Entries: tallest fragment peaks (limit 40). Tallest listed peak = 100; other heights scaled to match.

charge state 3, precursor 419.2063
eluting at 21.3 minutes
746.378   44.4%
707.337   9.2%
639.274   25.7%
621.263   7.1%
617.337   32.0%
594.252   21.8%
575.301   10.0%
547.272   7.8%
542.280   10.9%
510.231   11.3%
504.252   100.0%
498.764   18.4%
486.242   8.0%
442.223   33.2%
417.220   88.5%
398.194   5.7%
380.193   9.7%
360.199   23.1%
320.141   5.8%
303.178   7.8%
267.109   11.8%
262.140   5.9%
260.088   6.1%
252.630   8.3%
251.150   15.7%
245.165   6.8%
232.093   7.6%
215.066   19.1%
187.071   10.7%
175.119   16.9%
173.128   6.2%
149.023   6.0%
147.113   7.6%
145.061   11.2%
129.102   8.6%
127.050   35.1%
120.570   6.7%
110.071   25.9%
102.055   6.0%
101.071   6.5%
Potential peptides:
- (cam)-DSLHELSGGQR [80%]
- D(cam)SLHELSGGQR [10%]
The site of the modification is ambiguous.
Source protein: Mitotic chromosome and X-chromosome-associated protein mix-1 (mix-1, Q09591)
Precursor neutral mass: 1254.597 Da
Matched peaks (best match): 101.071 immonium Q, 102.055 immonium E, 110.071 immonium H, 145.061 a_1, 175.119 y_1, 232.093 a_2, 251.150 LH internal, 252.630 y_5++, 260.088 b_2, 267.109 HE internal, 303.178 y_2, 320.141 b_5++, 360.199 y_3, 380.193 LHE internal, 417.220 y_4, 442.223 y_8++, 486.242 y_5-H2O, 498.764 y_9++, 504.252 y_5, 510.231 b_4, 542.280 y_10++, 617.337 y_6, 621.263 b_5-H2O, 639.274 b_5, 746.378 y_7

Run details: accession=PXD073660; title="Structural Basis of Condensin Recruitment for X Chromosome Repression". The sample material stems from Caenorhabditis elegans. Recombinant proteins cross-linked with 0.5 mM BS3, cross-linked bands excised from SDS-PAGE, in-gel trypsin digest; Vanquish Neo with 50 cm µPAC Neo column, 60 min gradient; Orbitrap Ascend DDA, stepped HCD. The sample: treatment: BS3 cross-linking; dose: 0.5 mM BS3; extract: in-gel trypsin digest of cross-linked bands. Proteins were subjected to digestion with trypsin. What were the spectra measured on? Orbitrap Ascend.